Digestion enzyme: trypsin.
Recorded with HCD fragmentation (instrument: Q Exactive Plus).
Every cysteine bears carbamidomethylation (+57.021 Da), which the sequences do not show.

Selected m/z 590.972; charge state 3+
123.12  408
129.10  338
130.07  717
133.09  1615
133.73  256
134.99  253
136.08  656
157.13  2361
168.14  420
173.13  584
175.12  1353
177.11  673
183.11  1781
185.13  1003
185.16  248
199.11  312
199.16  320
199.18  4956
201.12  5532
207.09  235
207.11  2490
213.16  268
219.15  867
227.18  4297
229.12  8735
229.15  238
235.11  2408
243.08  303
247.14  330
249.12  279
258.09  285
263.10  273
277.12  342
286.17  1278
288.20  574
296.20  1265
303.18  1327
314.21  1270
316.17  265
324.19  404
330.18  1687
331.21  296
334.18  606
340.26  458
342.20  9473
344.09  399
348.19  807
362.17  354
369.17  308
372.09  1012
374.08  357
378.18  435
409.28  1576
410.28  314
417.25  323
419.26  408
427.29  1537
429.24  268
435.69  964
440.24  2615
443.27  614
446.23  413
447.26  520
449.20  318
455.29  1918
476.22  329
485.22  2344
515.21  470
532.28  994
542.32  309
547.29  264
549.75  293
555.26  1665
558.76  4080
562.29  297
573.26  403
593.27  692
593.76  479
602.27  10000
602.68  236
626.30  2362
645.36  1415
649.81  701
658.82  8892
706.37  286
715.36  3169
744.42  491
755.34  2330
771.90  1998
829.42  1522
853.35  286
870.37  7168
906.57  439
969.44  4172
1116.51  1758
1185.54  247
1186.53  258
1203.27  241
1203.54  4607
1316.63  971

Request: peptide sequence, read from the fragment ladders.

Precursor m/z 590.972 at 3+ works out to 1769.894 Da neutral mass.

Reading from the C-terminal end, the y series starts at water plus a proton (19.018):
y1 175.12: +156.10 = R
y2 303.18: +128.06 = Q
y3 440.24: +137.06 = H
y4 555.26: +115.02 = D
y5 626.30: +71.04 = A
y6 755.34: +129.04 = E
y7 870.37: +115.03 = D
y8 969.44: +99.07 = V
y9 1116.51: +147.07 = F
y10 1203.54: +87.03 = S
y11 1316.63: +113.09 = L/I
From the final y ion to the whole peptide (MH+): 454.27 = residues not identified by this step

Reading the b ions from the N-terminus, with a proton (1.007) as the start:
b2 229.12: +228.11 = tentatively D + L/I, or E + V, or M + P, order unknown
b3 342.20: +113.08 = L/I
b4 455.29: +113.09 = L/I

The steps fix <228.11>LLLSFVDEADHQR, where a mass stands for residues that they leave open. Mass does not tell L from I, so L stands for either.

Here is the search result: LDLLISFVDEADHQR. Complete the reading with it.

LD weighs 228.111, for the gap of 228.11.
Total: 1769.895 Da calculated, 1769.894 Da from the precursor.

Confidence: 99%
Peaks accounted for: y10^2 (602.27), b3 (342.20), y11^2 (658.82), b2 (229.12), y7 (870.37), a2 (201.12), internal LL-28 (199.18), y10 (1203.54), internal LL (227.18), y8 (969.44), y9^2 (558.76), y12^2 (715.36), y3 (440.24), internal SF-28 (207.11), internal SF (235.11), y5 (626.30), y8^2 (485.22), y6 (755.34), y13^2 (771.90), b4 (455.29), y9 (1116.51), internal ISF-18 (330.18), y4 (555.26), a4 (427.29), y14^2 (829.42), y1 (175.12), y2 (303.18), a3 (314.21), y11 (1316.63), y7^2 (435.69), internal FV-28 (219.15), internal ISF (348.19), y11-18^2 (649.81), y10-18^2 (593.27), internal SFV (334.18), internal ISFV (447.26), y10-17^2 (593.76), internal LLI (340.26), y6^2 (378.18), b3-18 (324.19), internal FVD (362.17), internal FV (247.14), y8-18^2 (476.22), internal SFVD (449.20), y6-18^2 (369.17), y9-18^2 (549.75), y7-17 (853.35), internal SFV-18 (316.17)